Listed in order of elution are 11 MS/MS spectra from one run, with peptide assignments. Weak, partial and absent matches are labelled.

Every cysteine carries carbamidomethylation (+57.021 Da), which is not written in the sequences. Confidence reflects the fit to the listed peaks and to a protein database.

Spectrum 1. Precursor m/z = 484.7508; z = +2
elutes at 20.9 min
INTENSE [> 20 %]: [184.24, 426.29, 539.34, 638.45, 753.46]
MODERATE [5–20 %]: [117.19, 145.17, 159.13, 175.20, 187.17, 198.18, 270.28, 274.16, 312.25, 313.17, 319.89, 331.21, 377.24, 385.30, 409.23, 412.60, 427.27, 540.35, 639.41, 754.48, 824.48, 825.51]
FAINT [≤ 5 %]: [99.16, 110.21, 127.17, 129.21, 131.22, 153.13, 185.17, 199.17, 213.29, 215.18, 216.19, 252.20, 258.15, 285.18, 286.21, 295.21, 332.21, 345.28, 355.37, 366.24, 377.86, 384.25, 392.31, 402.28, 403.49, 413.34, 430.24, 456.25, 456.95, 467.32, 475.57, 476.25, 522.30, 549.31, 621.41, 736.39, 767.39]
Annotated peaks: 175.20 [y1], 312.25 [y2], 426.29 [y3], 539.34 [y4], 270.28 [y4^2+], 638.45 [y5], 319.89 [y5^2+], 753.46 [y6], 377.24 [y6^2+], 824.48 [y7], 145.17 [b2], 216.19 [b3], 331.21 [b4], 430.24 [b5], 295.21 [y2-NH3], 409.23 [y3-NH3], 522.30 [y4-NH3], 621.41 [y5-NH3], 736.39 [y6-NH3], 198.18 [b3-H2O], 117.19 [a2], 402.28 [a5], 110.21 [imm(H)], 427.27 [y3 13C], 540.35 [y4 13C], 754.48 [y6 13C], 825.51 [y7 13C]
Assignment: GSADVINHR (prob. 99%)
Share of listed intensity explained: 57%; Backbone bonds with an ion: 7 of 8; Source protein: Uncharacterized protein (Tb09.160.0470, Q38FZ3)

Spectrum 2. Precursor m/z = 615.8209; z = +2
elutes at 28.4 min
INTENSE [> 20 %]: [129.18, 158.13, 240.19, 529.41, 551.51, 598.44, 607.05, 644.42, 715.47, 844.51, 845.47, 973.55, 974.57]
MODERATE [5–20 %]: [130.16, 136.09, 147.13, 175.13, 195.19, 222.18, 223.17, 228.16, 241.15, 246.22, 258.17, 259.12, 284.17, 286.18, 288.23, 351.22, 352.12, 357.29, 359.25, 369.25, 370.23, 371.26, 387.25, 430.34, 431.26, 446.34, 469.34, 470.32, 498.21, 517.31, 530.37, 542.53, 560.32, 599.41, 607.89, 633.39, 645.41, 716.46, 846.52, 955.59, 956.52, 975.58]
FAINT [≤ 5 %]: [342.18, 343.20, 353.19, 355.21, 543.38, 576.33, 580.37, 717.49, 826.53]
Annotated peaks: 175.13 [y1], 288.23 [y2], 430.34 [y4], 529.41 [y5], 644.42 [y6], 715.47 [y7], 844.51 [y8], 973.55 [y9], 551.51 [y10^2+], 258.17 [b2], 387.25 [b3], 158.13 [y1-NH3], 342.18 [y3-NH3], 826.53 [y8-H2O], 955.59 [y9-H2O], 240.19 [b2-H2O], 369.25 [b3-H2O], 498.21 [b4-H2O], 359.25 [y3 or a3], 607.05 [prec-H2O^2+], 431.26 [y4 13C], 530.37 [y5 13C], 645.41 [y6 13C], 716.46 [y7 13C], 845.47 [y8 13C], 974.57 [y9 13C]
Assignment: EKEEADVAALR (prob. 99%)
Share of listed intensity explained: 60%; Backbone bonds with an ion: 9 of 10; Source protein: Trichohyalin-plectin-homology domain-containing protein (Tb11.01.2800, Q383H7)

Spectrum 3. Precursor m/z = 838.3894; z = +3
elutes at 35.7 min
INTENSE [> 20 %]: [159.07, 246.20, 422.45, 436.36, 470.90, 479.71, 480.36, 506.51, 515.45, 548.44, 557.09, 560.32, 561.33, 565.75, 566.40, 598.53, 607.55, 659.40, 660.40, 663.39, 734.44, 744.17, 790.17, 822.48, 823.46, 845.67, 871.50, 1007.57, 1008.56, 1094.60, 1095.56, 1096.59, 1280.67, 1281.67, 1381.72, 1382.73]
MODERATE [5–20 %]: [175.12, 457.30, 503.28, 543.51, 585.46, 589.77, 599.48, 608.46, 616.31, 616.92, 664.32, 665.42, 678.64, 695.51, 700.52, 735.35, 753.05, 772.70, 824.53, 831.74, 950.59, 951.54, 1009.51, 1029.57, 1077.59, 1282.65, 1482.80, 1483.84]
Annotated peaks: none
Assignment: unknown

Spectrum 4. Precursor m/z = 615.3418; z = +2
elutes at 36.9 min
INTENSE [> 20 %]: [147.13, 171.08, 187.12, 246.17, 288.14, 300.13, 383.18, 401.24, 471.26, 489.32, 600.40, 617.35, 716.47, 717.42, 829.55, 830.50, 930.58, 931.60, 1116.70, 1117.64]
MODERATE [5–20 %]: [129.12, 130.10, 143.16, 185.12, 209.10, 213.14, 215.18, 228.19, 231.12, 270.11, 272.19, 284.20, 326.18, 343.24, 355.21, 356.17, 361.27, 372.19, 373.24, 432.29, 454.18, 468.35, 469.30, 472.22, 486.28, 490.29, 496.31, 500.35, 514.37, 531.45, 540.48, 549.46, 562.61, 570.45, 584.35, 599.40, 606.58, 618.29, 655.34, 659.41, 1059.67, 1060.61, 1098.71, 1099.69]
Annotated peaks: 147.13 [y1], 246.17 [y2], 361.27 [y3], 489.32 [y4], 617.35 [y5], 716.47 [y6], 829.55 [y7], 930.58 [y8], 1059.67 [y9], 1116.70 [y10], 171.08 [b2], 300.13 [b3], 401.24 [b4], 514.37 [b5], 129.12 [y1-H2O], 228.19 [y2-H2O], 343.24 [y3-H2O], 471.26 [y4-H2O], 599.40 [y5-H2O], 383.18 [b4-H2O], 496.31 [b5-H2O], 143.16 [a2], 272.19 [a3], 606.58 [prec-H2O^2+], 490.29 [y4 13C], 618.29 [y5 13C], 717.42 [y6 13C], 830.50 [y7 13C], 931.60 [y8 13C], 1060.61 [y9 13C], 1117.64 [y10 13C]
Assignment: LGETLVQQDVK (prob. 99%)
Share of listed intensity explained: 66%; Backbone bonds with an ion: 10 of 10; Source protein: Uncharacterized protein (Tb09.160.1790, Q38FL2)

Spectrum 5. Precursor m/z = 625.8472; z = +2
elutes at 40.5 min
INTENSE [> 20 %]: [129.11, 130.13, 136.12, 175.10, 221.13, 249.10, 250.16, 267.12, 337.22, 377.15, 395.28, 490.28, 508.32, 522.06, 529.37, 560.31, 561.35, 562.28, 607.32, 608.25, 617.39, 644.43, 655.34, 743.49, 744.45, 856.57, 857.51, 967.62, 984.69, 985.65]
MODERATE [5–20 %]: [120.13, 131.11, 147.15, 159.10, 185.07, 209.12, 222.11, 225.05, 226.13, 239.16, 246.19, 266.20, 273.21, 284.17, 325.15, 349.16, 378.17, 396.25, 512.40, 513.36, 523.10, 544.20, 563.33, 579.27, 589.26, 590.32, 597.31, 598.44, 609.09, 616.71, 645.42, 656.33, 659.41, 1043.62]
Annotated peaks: 175.10 [y1], 529.37 [y4], 644.43 [y5], 743.49 [y6], 856.57 [y7], 984.69 [y8], 561.35 [y9^2+], 267.12 [b2], 395.28 [b3], 508.32 [b4], 607.32 [b5], 512.40 [y4-NH3], 249.10 [b2-H2O], 377.15 [b3-H2O], 490.28 [b4-H2O], 589.26 [b5-H2O], 239.16 [a2], 396.25 [b3 13C], 645.42 [y5 13C], 744.45 [y6 13C], 857.51 [y7 13C], 985.65 [y8 13C]
Assignment: EHQIVDQLIR (prob. 99%)
Share of listed intensity explained: 49%; Backbone bonds with an ion: 7 of 9; Source protein: Small ribosomal subunit protein uS5 (Tb10.61.1960, Q388D3)

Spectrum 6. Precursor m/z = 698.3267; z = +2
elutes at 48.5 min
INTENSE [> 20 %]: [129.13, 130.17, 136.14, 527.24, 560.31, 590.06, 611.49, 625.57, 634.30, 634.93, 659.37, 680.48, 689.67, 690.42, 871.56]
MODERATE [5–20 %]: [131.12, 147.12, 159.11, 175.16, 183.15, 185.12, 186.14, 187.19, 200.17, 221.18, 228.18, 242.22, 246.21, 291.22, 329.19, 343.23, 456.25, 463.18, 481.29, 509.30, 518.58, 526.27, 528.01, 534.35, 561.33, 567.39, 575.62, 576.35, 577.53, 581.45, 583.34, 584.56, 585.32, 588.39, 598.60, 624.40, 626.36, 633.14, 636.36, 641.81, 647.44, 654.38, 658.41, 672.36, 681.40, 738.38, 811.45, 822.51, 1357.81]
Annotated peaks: 147.12 [y1], 463.18 [y7^2+], 527.24 [y8^2+], 634.30 [y10^2+], 228.18 [b2], 343.23 [b3], 129.13 [y1-H2O], 583.34 [b5-NH3], 200.17 [a2], 625.57 [b10^2+ or y10-H2O^2+], 689.67 [prec-H2O^2+]
Assignment: KVDKEMHSM(+15.99)M(+15.99)K (prob. 30%) / KVDKEM(+15.99)HSM(+15.99)MK (prob. 10%) / KVDKEM(+15.99)HSMM(+15.99)K (prob. 5%) / anything else (prob. 55%)
Localization is not certain.

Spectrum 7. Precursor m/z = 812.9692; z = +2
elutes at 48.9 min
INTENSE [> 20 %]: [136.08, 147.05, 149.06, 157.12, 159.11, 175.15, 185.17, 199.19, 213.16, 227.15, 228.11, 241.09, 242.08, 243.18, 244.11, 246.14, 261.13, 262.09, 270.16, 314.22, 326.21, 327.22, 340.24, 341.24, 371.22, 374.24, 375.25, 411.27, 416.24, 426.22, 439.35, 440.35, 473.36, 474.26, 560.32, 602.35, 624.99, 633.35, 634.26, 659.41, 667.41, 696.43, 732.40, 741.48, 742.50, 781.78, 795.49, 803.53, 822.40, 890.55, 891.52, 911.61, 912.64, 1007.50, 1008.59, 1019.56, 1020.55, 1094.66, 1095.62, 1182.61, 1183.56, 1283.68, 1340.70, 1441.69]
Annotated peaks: 175.15 [y1], 416.24 [y3], 741.48 [y6], 911.61 [y8], 1094.66 [b11], 157.12 [y1-H2O], 822.40 [y7-H2O], 326.21 [b3-H2O], 696.43 [b7-H2O], 742.50 [y6 13C], 1095.62 [b11 13C]
Assignment: LETAAEVAVPLDLKR (prob. 90%)
Share of listed intensity explained: 15%; Backbone bonds with an ion: 5 of 14; Source protein: DUF2779 domain-containing protein (Tb11.02.4660, Q384Y7)

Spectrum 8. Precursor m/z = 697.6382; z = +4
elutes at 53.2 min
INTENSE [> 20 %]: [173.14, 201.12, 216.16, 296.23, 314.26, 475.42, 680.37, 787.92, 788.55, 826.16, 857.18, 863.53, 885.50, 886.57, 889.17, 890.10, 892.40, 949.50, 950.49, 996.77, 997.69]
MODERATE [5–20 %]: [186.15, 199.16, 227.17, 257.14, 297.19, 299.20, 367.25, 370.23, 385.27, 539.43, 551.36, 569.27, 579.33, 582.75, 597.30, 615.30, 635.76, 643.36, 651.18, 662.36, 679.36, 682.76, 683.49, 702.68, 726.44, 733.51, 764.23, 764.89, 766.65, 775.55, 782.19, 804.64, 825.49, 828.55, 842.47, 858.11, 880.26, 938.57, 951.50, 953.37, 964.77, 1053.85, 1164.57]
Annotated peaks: 579.33 [y5], 949.50 [y9], 475.42 [y9^2+], 539.43 [y10^2+], 1164.57 [y11], 682.76 [y13^2+], 889.17 [y17^2+], 953.37 [y18^2+], 996.77 [y19^2+], 702.68 [y20^3+], 726.44 [y21^3+], 787.92 [y23^3+], 863.53 [y25^3+], 892.40 [y26^3+], 201.12 [b2], 314.26 [b3], 683.49 [b7], 662.36 [b13^2+], 296.23 [b3-H2O], 173.14 [a2], 950.49 [y9 13C]
Assignment: LSLLANALSKPTLTSLSKPTGDM(+15.99)VASR (prob. 99%)
Share of listed intensity explained: 46%; Backbone bonds with an ion: 15 of 26

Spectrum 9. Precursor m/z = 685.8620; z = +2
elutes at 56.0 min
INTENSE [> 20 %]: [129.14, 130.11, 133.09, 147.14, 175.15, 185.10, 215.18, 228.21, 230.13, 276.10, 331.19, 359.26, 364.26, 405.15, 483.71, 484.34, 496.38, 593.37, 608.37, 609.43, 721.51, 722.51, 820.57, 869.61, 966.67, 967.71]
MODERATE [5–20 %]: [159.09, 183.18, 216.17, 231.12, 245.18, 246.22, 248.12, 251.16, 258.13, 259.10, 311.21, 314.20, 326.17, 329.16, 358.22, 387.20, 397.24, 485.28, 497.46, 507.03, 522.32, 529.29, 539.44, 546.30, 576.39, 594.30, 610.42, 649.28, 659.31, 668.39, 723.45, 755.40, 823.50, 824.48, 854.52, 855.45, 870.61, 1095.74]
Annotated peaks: 147.14 [y1], 246.22 [y2], 359.26 [y3], 496.38 [y4], 609.43 [y5], 722.51 [y6], 869.61 [y7], 966.67 [y8], 1095.74 [y9], 276.10 [b2], 405.15 [b3], 649.28 [b5], 129.14 [y1-H2O], 130.11 [y1-NH3], 228.21 [y2-H2O], 258.13 [b2-H2O], 387.20 [b3-H2O], 133.09 [a1], 248.12 [a2], 497.46 [y4 13C], 610.42 [y5 13C], 723.45 [y6 13C], 870.61 [y7 13C], 967.71 [y8 13C]
Assignment: CDEPFILHLVK (prob. 99%)
Share of listed intensity explained: 52%; Backbone bonds with an ion: 9 of 10; Source protein: Uncharacterized protein (Tb08.5H5.480, Q57UJ2)

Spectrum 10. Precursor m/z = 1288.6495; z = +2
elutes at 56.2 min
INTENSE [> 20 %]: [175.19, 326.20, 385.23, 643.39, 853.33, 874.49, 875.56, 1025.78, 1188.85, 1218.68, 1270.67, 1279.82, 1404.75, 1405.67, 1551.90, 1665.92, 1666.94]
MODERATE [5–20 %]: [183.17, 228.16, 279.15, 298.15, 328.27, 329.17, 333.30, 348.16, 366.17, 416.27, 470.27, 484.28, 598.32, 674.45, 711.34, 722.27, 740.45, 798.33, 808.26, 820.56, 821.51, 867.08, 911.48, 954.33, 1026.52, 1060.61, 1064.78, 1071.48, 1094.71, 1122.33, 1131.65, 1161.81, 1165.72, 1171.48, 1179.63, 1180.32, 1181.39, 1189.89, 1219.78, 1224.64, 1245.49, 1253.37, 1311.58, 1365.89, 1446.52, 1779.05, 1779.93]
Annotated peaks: 175.19 [y1], 416.27 [y3], 674.45 [y5], 874.49 [y7], 1060.61 [y9], 1161.81 [y10], 1218.68 [y11], 1404.75 [y13], 1551.90 [y14], 1665.92 [y15], 1779.05 [y16], 954.33 [y18^2+], 1188.85 [y23^2+], 1245.49 [y24^2+], 298.15 [b3], 798.33 [b9], 911.48 [b10], 183.17 [b2-H2O], 1279.82 [prec-H2O^2+], 1219.78 [y11 13C], 1405.67 [y13 13C], 1666.94 [y15 13C], 1779.93 [y16 13C]
Assignment: SLPIDGSGAINFGEGTSVAEEELKR (prob. 99%)
Share of listed intensity explained: 47%; Backbone bonds with an ion: 15 of 24; Source protein: Uncharacterized protein (Tb07.27E10.650, Q57ZF6)

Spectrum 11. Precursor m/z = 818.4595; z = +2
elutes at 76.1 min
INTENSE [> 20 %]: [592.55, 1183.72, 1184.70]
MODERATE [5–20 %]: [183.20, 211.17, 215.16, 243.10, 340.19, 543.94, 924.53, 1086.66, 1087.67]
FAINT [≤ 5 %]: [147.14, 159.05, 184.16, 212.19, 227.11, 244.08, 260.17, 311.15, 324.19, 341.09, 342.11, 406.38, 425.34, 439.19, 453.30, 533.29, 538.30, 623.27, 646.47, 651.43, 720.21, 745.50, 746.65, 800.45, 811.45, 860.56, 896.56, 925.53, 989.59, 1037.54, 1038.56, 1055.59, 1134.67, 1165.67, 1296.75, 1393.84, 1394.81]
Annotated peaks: 147.14 [y1], 533.29 [y4], 646.47 [y5], 745.50 [y6], 1086.66 [y9], 543.94 [y9^2+], 1183.72 [y10], 592.55 [y10^2+], 1393.84 [y12], 243.10 [b2], 340.19 [b3], 453.30 [b4], 1165.67 [y10-H2O], 215.16 [a2], 425.34 [a4], 1087.67 [y9 13C], 1184.70 [y10 13C], 1394.81 [y12 13C]
Assignment: LEPLPPEDVLCLLK (prob. 99%)
Share of listed intensity explained: 75%; Backbone bonds with an ion: 8 of 13; Source protein: Uncharacterized protein (Tb10.70.3940, Q38BP8)

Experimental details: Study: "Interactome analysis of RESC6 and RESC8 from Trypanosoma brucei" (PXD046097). Organism(s): Trypanosoma brucei. Recorded for this sample: strain: procyclic form 29-13; material: mitochondrial extract; extract: streptavidin pulldown of biotinylated proteins; genotype: RESC6-TurboID, RESC14 RNAi. Protease: trypsin. MS instrument: Orbitrap Fusion Lumos | fragmentation: HCD. Low-resolution MS/MS; allow 0.5 m/z on fragment masses.